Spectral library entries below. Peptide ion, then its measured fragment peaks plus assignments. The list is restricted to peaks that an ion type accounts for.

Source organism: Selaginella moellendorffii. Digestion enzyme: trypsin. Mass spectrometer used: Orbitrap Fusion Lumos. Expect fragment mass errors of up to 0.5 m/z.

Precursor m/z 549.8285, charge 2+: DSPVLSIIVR
- 925.74	2% (b9 isotope)
- 924.75	3% (b9)
- 907.72	1% (b9-H2O isotope)
- 906.75	2% (b9-H2O)
- 897.84	3% (y8 isotope)
- 896.82	7% (y8)
- 826.63	3% (b8 isotope)
- 825.65	6% (b8)
- 800.70	2% (y7 isotope)
- 799.70	3% (y7)
- 713.61	1% (b7 isotope)
- 712.55	2% (b7)
- 701.66	6% (y6 isotope)
- 700.65	15% (y6)
- 695.63	2% (b7-H2O isotope)
- 694.57	5% (b7-H2O)
- 599.42	4% (b6)
- 588.54	7% (y5 isotope)
- 587.55	26% (y5)
- 581.43	3% (b6-H2O)
- 540.85	17% (prec-H2O(2+))
- 513.36	2% (b5 isotope)
- 512.39	11% (b5)
- 501.46	2% (y4 isotope)
- 500.50	7% (y4)
- 495.62	1% (b5-H2O isotope)
- 494.44	6% (b5-H2O)
- 449.09	100% (y8(2+))
- 399.27	5% (b4)
- 388.36	1% (y3 isotope)
- 387.35	8% (y3)
- 381.33	3% (b4-H2O)
- 274.25	4% (y2)
Probability: 0.99

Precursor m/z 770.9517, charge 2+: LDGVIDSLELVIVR
- 1157.93	33% (y10 isotope)
- 1156.99	90% (y10)
- 1154.99	22% (b11)
- 1055.69	18% (b10)
- 1044.90	36% (y9 isotope)
- 1043.75	100% (y9)
- 942.82	21% (b9)
- 929.95	43% (y8 isotope)
- 928.99	75% (y8)
- 813.77	18% (b8)
- 762.02	23% (prec-H2O(2+))
- 728.71	44% (y6)
- 613.54	15% (b6)
- 599.69	14% (y5)
- 486.48	18% (y4)
- 387.44	20% (y3)
- 385.37	15% (b4)
Probability: 0.99